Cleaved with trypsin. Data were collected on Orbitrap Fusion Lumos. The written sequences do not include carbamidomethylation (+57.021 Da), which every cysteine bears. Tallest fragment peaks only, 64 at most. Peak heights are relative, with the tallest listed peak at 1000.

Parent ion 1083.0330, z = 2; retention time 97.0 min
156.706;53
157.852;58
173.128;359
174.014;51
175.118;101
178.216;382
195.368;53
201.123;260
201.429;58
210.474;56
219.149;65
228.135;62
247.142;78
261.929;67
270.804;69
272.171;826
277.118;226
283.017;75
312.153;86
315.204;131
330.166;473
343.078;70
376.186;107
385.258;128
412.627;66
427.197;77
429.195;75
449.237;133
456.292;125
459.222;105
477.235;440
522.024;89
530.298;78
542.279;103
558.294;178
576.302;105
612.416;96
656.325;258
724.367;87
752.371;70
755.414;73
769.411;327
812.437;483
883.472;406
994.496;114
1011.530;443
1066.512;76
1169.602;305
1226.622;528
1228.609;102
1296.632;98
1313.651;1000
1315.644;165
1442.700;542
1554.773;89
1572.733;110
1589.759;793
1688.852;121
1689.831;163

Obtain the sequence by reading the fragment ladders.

The neutral mass of the precursor (m/z 1083.0330, 2+) is 2164.051 Da.

y-ion series, C-terminus onward, starting at 19.018 (water plus a proton):
y1 175.118: +156.100 = R
y2 272.171: +97.053 = P
y3 385.258: +113.087 = L/I
y4 456.292: +71.034 = A
y? 755.414: +299.122 = a gap (residues unknown)
y? 812.437: +57.023 = G
y? 883.472: +71.035 = A
y? 1011.530: +128.058 = Q
y? 1169.602: +158.072 = a gap, perhaps A + S, or G + T
y? 1226.622: +57.020 = G
y? 1313.651: +87.029 = S
y? 1442.700: +129.049 = E
y? 1589.759: +147.059 = F
MH+ exceeds the last y ion by 575.30, corresponding to a gap (residues unknown)

Stepping through the b ions from the N-terminus, beginning from a proton (1.007):
b2 201.123: +200.116 = a gap, perhaps L/I + S, or T + V
b3 330.166: +129.043 = E
b4 477.235: +147.069 = F
b5 576.302: +99.067 = V

Putting the steps together: <gap 200.116>EFVFESG<gap 158.072>QAG<gap 299.122>ALPR. This is not a full sequence. Read L as L or I.

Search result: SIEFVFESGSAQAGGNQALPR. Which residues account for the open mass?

SI weighs 200.116, for the gap of 200.116.
SA weighs 158.069, for the gap of 158.072.
GNQ weighs 299.123, for the gap of 299.122.
The whole peptide comes to 2164.055 Da, against 2164.051 measured.

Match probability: 99%
Fragment ions:
- 1313.651: y14
- 272.171: y2
- 1589.759: y16
- 1442.700: y15
- 1226.622: y13
- 812.437: y8
- 330.166: b3
- 1011.530: y10
- 477.235: b4
- 883.472: y9
- 173.128: a2
- 1169.602: y12
- 201.123: b2
- 277.118: int EF
- 558.294: b5-H2O
- 449.237: a4
- 385.258: y3
- 456.292: y4
- 994.496: y10-NH3
- 1572.733: y16-NH3
- 376.186: int EFV
- 459.222: b4-H2O
- 576.302: b5
- 175.118: y1
- 1296.632: y14-NH3
- 312.153: b3-H2O
- 247.142: int FV
- 755.414: y7
- 219.149: int FV-CO